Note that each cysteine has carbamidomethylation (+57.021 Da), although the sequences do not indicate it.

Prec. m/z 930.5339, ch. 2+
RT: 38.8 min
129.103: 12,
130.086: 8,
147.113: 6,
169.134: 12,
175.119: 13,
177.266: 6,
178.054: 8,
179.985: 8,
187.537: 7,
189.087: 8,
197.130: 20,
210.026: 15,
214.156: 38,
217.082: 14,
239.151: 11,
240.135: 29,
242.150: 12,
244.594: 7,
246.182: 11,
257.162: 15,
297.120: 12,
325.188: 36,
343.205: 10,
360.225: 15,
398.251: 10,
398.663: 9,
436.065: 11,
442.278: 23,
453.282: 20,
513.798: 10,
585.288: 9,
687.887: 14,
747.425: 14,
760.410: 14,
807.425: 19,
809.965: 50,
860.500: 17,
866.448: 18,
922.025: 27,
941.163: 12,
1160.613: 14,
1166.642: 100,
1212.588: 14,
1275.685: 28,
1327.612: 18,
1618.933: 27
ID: QIPVQKPGPDEVLVNVK [fairly high, 90%]
Modifications: none | Elemental formula: C84H142N22O25 | Error: +0.9 ppm | Taxon: Gibberella zeae | Observed mass: 1859.053 Da
Identified fragments:
129.103: 12 "y1-H2O",
130.086: 8 "y1-NH3",
147.113: 6 "y1",
169.134: 12 "none",
175.119: 13 "none",
177.266: 6 "none",
178.054: 8 "none",
179.985: 8 "none",
187.537: 7 "none",
189.087: 8 "none",
197.130: 20 "none",
210.026: 15 "none",
214.156: 38 "a2",
217.082: 14 "none",
239.151: 11 "none",
240.135: 29 "none",
242.150: 12 "b2",
244.594: 7 "none",
246.182: 11 "y2",
257.162: 15 "none",
297.120: 12 "none",
325.188: 36 "internal PVQ",
343.205: 10 "none",
360.225: 15 "y3",
398.251: 10 "none",
398.663: 9 "none",
436.065: 11 "none",
442.278: 23 "none",
453.282: 20 "internal PVQK",
513.798: 10 "none",
585.288: 9 "none",
687.887: 14 "none",
747.425: 14 "none",
760.410: 14 "none",
807.425: 19 "none",
809.965: 50 "y15^2",
860.500: 17 "none",
866.448: 18 "none",
922.025: 27 "parent-NH3^2",
941.163: 12 "none",
1160.613: 14 "none",
1166.642: 100 "y11",
1212.588: 14 "none",
1275.685: 28 "none",
1327.612: 18 "none",
1618.933: 27 "y15"

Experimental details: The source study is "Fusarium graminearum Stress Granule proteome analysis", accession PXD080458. Derived from Fusarium graminearum. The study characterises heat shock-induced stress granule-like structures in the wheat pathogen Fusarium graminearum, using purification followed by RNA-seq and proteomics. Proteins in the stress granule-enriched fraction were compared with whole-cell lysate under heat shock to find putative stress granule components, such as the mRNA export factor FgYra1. Sample conditions: extract: stress granule-enriched fraction. Digestion protease: trypsin. Spectra from Q Exactive.